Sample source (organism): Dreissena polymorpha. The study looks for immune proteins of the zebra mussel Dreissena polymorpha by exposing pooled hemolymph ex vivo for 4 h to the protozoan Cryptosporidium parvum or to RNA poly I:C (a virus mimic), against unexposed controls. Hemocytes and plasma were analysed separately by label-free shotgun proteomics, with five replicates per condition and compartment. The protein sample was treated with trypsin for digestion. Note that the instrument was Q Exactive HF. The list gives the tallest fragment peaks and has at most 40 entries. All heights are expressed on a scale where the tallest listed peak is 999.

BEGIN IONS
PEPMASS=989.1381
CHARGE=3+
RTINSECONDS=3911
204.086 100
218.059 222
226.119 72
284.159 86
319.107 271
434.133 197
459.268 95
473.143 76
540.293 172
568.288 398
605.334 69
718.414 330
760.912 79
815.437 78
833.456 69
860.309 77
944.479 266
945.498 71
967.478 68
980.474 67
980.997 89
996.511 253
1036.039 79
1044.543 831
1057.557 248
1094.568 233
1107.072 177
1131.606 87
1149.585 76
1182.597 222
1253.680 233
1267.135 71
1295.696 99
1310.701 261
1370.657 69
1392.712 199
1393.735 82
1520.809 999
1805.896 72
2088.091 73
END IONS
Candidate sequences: {"C[+57.0215]GTDGC[+57.0215]QVPSVFHPQLSVYDISSQRK": 0.90}
Elemental formula: C126H197N37O42S2 | Theoretical neutral mass: 2964.3858 Da | Precursor mass error: +2.2 ppm | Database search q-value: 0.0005 | Neutral mass: 2964.392 Da
Matched peaks: 218.059 = b2 | 226.119 = internal PQ | 284.159 = internal VPS | 319.107 = b3 | 434.133 = b4 | 473.143 = b5-H2O | 568.288 = internal PSVFH | 605.334 = y5 | 718.414 = y6 | 760.912 = y13²⁺ | 815.437 = y7-H2O | 833.456 = y7 | 860.309 = b8-H2O | 996.511 = y8 | 1036.039 = y18-NH3²⁺ | 1044.543 = y18²⁺ | 1149.585 = y20-NH3²⁺ | 1182.597 = y10 | 1295.696 = y11 | 1520.809 = y13 | 2088.091 = y18